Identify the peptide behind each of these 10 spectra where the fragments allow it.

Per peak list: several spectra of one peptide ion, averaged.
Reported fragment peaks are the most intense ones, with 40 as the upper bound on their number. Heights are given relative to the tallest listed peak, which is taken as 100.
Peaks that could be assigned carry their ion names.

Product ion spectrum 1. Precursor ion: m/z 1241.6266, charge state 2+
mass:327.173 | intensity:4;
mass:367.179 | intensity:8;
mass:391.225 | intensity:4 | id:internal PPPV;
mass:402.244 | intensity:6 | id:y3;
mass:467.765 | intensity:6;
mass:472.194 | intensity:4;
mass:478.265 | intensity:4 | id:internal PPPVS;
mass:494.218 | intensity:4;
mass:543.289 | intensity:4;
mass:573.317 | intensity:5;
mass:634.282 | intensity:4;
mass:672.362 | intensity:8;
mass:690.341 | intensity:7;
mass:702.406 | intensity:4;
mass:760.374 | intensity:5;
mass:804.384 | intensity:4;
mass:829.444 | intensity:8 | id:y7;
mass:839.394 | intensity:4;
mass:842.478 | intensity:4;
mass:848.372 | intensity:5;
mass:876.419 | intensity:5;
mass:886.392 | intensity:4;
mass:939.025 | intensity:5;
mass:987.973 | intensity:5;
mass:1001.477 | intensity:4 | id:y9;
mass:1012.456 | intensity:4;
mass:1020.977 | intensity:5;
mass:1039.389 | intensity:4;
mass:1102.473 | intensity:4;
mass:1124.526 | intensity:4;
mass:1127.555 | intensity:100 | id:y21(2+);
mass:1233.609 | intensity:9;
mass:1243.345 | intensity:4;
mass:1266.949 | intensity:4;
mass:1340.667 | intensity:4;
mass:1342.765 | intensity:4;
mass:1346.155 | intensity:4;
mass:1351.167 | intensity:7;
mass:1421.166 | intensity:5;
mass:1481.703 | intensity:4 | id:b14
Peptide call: DIPPPVSTFADIDLGDALNENIR - 0.60

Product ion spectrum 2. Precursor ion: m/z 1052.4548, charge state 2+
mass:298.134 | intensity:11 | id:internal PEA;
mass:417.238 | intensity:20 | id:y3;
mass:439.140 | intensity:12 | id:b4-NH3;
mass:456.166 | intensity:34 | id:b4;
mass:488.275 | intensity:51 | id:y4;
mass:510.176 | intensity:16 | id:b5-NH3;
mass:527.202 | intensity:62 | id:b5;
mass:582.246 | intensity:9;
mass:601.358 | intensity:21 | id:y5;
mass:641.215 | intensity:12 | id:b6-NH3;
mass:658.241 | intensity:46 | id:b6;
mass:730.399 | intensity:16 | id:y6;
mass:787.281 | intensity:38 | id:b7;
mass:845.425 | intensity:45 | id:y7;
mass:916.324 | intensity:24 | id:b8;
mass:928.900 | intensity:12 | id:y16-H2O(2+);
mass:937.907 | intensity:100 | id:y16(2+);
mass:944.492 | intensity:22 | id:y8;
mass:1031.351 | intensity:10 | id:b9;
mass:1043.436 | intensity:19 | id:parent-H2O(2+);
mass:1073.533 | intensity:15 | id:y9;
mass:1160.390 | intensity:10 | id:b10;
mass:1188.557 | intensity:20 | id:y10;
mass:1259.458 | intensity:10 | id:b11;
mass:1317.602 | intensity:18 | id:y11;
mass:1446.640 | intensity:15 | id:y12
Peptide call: DNPEAMEEDEVDEIAEIR - 0.99
Modifications: none
Chemical formula: C85H134N22O38S
Share of listed intensity explained: 99%
Residues whose order the peaks leave open: D1-N2, P3-E4, E16-R18

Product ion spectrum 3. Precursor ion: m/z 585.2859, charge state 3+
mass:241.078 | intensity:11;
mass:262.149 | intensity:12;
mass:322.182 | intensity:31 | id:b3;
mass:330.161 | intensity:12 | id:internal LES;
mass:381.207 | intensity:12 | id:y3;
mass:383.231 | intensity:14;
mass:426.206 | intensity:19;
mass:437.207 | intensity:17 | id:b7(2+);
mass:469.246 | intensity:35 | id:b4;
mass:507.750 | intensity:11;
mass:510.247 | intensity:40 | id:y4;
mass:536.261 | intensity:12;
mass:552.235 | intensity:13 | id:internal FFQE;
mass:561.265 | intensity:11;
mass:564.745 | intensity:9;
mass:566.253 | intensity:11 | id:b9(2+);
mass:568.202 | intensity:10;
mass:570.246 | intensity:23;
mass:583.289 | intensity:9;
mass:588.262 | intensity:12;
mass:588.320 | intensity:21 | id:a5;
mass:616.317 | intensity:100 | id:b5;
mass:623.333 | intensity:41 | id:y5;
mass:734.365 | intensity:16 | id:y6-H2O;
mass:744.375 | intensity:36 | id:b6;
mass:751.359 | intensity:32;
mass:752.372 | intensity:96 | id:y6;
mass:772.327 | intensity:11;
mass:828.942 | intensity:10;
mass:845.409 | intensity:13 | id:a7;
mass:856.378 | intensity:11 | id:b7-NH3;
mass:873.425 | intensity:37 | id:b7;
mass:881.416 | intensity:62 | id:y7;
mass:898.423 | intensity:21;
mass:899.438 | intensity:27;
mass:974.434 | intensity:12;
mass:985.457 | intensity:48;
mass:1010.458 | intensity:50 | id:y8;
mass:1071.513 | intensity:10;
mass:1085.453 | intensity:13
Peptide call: AHLFFQEEELESFK - 0.99
Modifications: none
Chemical formula: C82H116N18O25
Share of listed intensity explained: 66%
Residues whose order the peaks leave open: A1-L3, S12-K14

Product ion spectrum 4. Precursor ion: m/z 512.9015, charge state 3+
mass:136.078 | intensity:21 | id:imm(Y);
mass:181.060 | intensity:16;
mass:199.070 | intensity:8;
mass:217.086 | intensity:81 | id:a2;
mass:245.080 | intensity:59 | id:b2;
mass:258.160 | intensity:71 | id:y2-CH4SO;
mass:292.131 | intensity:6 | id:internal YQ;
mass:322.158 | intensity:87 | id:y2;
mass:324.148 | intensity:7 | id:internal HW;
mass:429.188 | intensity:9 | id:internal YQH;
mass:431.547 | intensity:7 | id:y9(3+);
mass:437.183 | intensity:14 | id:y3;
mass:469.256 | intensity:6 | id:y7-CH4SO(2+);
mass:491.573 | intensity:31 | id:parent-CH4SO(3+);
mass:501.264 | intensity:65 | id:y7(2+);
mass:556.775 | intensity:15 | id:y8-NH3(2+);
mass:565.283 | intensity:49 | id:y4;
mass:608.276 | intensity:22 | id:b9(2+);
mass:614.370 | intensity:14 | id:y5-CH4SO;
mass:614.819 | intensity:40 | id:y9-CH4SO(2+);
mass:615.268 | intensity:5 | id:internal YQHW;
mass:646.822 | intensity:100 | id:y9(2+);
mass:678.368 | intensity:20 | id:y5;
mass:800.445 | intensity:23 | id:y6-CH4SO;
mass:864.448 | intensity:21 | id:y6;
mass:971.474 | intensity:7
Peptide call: DEYQHWIKDM(+15.99)R - 0.99
Modifications: oxidation on M10
Chemical formula: C67H97N19O21S
Share of listed intensity explained: 96%
Residues whose order the peaks leave open: D1-E2, Y3-Q4, M10-R11

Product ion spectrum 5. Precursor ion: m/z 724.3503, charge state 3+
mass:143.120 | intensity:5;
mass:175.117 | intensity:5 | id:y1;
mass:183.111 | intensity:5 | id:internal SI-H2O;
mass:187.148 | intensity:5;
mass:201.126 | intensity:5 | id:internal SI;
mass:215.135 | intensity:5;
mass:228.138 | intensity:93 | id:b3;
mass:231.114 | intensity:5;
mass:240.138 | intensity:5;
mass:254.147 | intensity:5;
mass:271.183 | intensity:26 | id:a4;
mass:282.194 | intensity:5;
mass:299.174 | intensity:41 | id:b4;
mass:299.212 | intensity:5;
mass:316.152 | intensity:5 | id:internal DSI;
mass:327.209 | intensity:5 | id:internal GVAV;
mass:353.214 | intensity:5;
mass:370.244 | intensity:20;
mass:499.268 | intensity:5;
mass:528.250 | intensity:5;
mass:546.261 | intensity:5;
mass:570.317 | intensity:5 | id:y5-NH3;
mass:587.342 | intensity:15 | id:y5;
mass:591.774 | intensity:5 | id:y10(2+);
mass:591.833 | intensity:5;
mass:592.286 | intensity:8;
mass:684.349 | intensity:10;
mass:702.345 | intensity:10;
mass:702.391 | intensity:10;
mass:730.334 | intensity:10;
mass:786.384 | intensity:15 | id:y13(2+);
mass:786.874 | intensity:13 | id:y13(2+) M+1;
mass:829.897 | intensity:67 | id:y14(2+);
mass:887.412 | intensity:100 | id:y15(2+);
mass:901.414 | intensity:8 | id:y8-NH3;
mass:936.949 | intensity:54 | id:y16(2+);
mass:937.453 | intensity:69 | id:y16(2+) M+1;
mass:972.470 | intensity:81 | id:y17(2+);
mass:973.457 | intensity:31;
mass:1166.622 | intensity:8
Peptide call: AGVAVDSIEFTYTDDAGQRR - 0.90
Modifications: none
Chemical formula: C92H143N27O34
Share of listed intensity explained: 78%
Residues whose order the peaks leave open: A1-V3, I8-F10, T11-D15, A16-R19

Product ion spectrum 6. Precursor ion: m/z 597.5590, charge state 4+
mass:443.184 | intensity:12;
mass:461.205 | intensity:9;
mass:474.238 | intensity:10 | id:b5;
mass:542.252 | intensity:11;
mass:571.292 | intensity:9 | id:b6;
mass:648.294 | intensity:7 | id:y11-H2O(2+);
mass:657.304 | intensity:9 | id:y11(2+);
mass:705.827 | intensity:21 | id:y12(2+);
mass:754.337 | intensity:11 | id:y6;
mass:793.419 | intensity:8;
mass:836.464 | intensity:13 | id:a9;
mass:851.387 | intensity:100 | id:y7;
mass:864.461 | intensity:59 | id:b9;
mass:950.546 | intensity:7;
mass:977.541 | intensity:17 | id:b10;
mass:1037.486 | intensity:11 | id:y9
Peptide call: APAPHPPPVIPEFSVPSHEEPR - 0.90
Modifications: none
Chemical formula: C110H163N29O31
Share of listed intensity explained: 85%
Residues whose order the peaks leave open: A1-H5, P7-V9, E12-F13, S14-V15, S17-R22

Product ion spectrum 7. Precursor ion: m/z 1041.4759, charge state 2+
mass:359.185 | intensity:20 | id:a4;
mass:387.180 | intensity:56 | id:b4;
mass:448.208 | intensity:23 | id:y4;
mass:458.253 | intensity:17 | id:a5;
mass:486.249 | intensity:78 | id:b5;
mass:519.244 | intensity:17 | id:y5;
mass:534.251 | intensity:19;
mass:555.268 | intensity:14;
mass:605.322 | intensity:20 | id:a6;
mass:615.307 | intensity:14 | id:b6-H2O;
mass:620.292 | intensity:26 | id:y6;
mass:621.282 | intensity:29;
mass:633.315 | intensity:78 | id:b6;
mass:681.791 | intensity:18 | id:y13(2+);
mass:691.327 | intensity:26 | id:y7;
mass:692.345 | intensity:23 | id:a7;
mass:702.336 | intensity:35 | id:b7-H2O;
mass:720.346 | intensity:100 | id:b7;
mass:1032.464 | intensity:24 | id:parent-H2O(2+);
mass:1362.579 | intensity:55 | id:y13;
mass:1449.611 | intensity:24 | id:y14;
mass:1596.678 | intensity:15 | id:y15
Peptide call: ATDVVFSPADDC(+57.02)LATASADR - 0.90
Modifications: carbamidomethylation on C12
Chemical formula: C86H136N24O34S
Share of listed intensity explained: 92%
Residues whose order the peaks leave open: A1-V4, P8-L13, S17-R20

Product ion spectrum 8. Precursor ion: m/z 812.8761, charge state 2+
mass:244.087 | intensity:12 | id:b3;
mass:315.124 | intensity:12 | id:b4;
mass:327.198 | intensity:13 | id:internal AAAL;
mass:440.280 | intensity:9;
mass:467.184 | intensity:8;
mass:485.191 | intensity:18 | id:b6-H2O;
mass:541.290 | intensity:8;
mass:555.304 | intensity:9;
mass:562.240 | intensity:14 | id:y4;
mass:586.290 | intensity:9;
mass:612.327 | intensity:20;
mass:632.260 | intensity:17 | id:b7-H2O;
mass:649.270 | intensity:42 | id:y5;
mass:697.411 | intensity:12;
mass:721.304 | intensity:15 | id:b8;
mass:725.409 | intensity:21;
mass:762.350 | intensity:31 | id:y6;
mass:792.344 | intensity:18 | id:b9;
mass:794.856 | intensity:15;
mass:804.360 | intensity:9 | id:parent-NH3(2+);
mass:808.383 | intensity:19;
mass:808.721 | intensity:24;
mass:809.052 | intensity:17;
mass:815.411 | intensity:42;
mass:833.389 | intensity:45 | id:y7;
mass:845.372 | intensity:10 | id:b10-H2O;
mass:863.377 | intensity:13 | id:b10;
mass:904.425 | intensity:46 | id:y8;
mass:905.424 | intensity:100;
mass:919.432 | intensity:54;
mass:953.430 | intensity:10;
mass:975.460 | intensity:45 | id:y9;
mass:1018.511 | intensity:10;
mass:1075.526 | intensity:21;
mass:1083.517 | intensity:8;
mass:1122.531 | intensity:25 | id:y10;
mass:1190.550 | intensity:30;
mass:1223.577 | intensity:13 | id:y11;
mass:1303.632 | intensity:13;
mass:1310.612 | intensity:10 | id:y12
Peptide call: DGAASTFAAALSEEER - 0.99
Modifications: none
Chemical formula: C67H105N19O28
Share of listed intensity explained: 47%
Residues whose order the peaks leave open: D1-A3, E13-R16

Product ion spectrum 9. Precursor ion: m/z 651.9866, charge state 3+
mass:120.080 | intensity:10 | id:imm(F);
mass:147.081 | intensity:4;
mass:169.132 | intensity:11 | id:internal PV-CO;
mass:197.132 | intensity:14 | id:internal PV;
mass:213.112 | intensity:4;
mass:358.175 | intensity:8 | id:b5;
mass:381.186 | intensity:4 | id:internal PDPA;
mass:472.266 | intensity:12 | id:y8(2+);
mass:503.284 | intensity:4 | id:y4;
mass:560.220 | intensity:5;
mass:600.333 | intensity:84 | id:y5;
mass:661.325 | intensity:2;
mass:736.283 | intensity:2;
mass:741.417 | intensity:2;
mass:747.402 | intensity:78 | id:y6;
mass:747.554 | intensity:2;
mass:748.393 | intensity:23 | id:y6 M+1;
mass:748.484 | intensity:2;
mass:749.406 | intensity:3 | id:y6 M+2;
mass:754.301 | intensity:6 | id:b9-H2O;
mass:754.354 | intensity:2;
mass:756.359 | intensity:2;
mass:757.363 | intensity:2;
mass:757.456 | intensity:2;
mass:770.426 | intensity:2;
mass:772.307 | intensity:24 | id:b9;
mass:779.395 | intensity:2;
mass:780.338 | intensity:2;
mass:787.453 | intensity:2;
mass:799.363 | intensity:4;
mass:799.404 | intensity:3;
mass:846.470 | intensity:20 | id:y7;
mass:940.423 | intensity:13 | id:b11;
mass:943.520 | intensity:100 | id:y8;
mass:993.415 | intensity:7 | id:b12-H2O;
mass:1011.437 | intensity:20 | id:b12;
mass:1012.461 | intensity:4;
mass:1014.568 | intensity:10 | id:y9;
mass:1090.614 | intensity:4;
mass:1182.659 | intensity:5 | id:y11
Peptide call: AGSAASDPDPAAPVFPAWAR - 0.90
Modifications: none
Chemical formula: C88H128N24O27
Share of listed intensity explained: 90%
Residues whose order the peaks leave open: A1-A5, S6-D9, P10-A11, A17-R20

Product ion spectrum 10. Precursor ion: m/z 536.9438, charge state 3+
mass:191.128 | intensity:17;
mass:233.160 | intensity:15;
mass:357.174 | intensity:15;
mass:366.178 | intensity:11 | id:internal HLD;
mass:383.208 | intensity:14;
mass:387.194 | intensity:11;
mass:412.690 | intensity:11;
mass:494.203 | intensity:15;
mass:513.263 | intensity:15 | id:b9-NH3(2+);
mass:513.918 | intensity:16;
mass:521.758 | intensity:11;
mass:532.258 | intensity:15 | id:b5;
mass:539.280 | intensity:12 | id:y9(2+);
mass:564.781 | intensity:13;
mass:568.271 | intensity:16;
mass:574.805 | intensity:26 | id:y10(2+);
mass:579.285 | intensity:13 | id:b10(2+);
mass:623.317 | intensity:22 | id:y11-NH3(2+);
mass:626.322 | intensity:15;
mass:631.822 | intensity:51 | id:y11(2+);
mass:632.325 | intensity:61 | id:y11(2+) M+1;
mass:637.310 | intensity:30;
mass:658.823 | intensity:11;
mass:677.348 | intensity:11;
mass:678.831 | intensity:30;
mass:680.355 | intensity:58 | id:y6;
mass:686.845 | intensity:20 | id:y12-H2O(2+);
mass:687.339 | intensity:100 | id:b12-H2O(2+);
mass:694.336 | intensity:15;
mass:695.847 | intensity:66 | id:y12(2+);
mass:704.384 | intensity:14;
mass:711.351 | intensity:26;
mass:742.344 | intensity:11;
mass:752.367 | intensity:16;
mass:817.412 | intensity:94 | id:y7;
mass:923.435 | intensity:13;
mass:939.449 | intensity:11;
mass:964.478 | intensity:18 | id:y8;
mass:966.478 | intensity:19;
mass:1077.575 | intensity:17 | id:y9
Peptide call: AFQNALFHLDSFAK - 0.99
Modifications: none
Chemical formula: C76H109N19O20
Share of listed intensity explained: 61%
Residues whose order the peaks leave open: A1-F2, L9-D10, S11-K14

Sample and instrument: The sample comes from Zea mays. Fragment ions were generated by CID.